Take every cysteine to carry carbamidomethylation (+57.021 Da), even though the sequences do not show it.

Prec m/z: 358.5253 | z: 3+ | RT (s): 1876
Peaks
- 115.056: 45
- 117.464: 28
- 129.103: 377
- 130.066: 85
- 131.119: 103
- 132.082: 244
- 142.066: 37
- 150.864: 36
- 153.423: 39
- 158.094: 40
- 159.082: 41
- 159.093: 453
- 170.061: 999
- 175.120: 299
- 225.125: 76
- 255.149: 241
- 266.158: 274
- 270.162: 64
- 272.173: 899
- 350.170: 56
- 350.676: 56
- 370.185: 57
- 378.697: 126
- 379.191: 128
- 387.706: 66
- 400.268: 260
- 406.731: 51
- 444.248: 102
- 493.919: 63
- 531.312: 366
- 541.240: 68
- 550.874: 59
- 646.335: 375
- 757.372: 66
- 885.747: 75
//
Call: WLQDMKPR (99%)
Formula: C48H76N14O12S; Theoretical neutral mass: 1072.5488 Da; Mass error: +4.9 ppm; Intensity explained: 58%; Bond coverage: 7 of 7; Species: Homo sapiens; Residues the ladder does not order: none
Identified fragments:
y1-NH3 158.094
immonium W 159.093
y1 175.120
y2-NH3 255.149
y4++ 266.158
y2 272.173
y6-H2O++ 378.697
y6-NH3++ 379.191
y6++ 387.706
y3 400.268
y7++ 444.248
y4 531.312
y5 646.335
y6-NH3 757.372

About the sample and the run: This one is from Homo sapiens. Fragmentation mode: HCD.